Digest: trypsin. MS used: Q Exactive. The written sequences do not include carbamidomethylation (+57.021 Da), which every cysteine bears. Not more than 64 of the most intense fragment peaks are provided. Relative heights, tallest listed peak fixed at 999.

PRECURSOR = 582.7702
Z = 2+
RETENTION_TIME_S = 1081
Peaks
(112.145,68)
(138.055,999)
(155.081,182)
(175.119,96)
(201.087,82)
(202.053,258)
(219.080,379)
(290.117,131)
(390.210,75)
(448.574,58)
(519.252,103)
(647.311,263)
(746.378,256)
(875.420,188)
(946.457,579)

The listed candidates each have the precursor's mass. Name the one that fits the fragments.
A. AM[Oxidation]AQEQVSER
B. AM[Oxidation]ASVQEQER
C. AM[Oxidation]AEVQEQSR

Answer: C

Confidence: confident
Fragment annotation:
175.119  y1
390.210  y3
519.252  y4
647.311  y5
746.378  y6
875.420  y7
946.457  y8
219.080  b2
290.117  b3
155.081  b2-CH4SO
201.087  internal-AE